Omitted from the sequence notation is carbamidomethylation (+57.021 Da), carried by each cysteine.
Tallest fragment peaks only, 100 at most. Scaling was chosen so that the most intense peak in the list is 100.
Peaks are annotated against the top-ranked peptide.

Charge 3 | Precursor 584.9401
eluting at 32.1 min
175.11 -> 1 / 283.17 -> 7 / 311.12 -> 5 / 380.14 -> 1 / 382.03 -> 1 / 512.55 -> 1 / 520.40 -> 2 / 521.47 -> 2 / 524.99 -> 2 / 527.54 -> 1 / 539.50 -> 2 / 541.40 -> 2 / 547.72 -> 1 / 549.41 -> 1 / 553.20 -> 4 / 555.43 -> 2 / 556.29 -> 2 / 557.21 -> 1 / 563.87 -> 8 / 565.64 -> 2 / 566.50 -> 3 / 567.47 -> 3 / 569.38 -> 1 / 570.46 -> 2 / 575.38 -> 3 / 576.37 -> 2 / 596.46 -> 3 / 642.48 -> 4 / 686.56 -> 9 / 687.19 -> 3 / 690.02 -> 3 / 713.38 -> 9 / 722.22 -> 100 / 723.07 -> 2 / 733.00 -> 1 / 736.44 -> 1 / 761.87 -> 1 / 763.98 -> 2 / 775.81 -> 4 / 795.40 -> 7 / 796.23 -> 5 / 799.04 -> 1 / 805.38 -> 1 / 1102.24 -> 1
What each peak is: 283.17 is a2; 311.12 is b2; 556.29 is b8++; 642.48 is y6; 686.56 is y11++; 722.22 is y12++; 775.81 is b12++
Leading candidate: YFAYQM[+15.9949]KYDSVHGK (99%)
PTMs: oxidation on M6
Theoretical neutral mass: 1751.7977 Da
Error: +0.4 ppm
Share of listed intensity explained: 59%
Bond coverage: 4 of 13
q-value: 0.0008
Protein's organism: Trypanosoma brucei

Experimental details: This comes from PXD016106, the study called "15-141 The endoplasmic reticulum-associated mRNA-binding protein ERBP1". In terms of species, the sample is from Trypanosoma brucei. Recorded for this sample: material: bloodstream-form cells, affinity-purified protein complexes; extract: tandem affinity purification eluate. Protease used: trypsin. Fragmentation: CID; instrument: LTQ Orbitrap. Fragment m/z values are accurate only to about 0.5.